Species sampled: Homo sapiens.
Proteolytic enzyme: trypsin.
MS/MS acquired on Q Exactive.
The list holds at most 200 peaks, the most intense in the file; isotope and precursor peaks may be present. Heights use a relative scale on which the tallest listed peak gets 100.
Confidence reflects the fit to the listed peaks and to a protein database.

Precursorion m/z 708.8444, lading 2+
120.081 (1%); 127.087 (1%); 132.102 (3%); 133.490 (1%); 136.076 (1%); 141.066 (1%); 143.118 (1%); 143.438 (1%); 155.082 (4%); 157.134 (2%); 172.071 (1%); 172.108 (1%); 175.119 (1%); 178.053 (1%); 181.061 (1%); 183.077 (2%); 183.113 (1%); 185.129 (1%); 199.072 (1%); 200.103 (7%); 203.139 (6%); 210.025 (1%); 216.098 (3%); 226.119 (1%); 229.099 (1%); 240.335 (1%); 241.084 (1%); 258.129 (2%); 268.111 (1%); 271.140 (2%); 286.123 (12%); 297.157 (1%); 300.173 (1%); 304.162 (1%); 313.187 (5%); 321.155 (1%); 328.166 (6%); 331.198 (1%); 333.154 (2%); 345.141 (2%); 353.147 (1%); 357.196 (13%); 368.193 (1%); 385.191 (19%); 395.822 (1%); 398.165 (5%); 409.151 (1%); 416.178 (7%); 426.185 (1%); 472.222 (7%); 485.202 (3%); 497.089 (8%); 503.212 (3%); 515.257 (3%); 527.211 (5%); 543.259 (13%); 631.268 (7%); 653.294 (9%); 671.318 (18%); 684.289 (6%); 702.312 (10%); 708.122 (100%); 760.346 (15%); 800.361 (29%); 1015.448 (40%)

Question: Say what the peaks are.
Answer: {"127.09": "a2", "132.10": "y1", "155.08": "b2", "172.11": "internal AQ-28", "185.13": "y2-18", "200.10": "internal AQ", "203.14": "y2", "216.10": "internal SQ", "229.10": "internal PM", "258.13": "a3", "268.11": "b3-18", "271.14": "internal AQA", "286.12": "b3", "313.19": "y3-18", "328.17": "internal PMV", "331.20": "y3", "345.14": "internal QES", "357.20": "a4", "385.19": "b4", "416.18": "internal SAQE", "472.22": "b5", "543.26": "b6", "671.32": "b7", "800.36": "b8", "1015.45": "b10"}

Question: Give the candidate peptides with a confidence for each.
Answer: GPMVSAQESQAQAI
Estimated confidence: almost certain

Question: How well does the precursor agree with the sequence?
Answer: Calculation gives m/z 708.8430, hence an error of +2.0 ppm.

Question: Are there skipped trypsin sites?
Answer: No site was missed.

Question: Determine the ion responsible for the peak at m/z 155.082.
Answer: m/z 155.082, ion b2, the first 2 residues (GP), charge 1+.